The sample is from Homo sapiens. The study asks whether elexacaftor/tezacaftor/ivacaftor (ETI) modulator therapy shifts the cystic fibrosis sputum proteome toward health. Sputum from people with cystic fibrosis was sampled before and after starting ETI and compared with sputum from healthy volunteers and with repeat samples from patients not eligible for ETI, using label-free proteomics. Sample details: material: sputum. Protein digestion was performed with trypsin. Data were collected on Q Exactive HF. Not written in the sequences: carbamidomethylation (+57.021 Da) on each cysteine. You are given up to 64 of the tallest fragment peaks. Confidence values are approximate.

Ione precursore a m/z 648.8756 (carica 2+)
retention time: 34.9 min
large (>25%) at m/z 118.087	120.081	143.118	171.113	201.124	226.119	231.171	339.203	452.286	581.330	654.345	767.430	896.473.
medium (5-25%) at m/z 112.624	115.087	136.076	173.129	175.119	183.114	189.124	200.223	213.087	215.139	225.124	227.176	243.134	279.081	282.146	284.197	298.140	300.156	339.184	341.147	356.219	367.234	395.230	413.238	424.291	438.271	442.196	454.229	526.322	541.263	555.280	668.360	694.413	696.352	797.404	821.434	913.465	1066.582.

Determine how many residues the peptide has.
Residues: 12.

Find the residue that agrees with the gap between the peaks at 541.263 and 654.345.
The match is leucine or isoleucine (L/I): gap 113.082, residue mass 113.084.

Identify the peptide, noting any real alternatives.
VTDPQLLELGLV (firm, 99%)

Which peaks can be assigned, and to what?
* 118.087 = y1
* 231.171 = y2
* 201.124 = b2
* 541.263 = b5
* 654.345 = b6
* 767.430 = b7
* 896.473 = b8
* 1066.582 = b10
* 183.114 = b2-H2O
* 298.140 = b3-H2O
* 173.129 = a2
* 282.146 = int. ELG-H2O
* 284.197 = int. LGL
* 300.156 = int. ELG
* 339.203 = int. PQL
* 341.147 = int. DPQ
* 356.219 = int. LLE
* 413.238 = int. LELG
* 442.196 = int. TDPQ
* 452.286 = int. PQLL
* 454.229 = int. DPQL
* 581.330 = int. PQLLE
* 694.413 = int. PQLLEL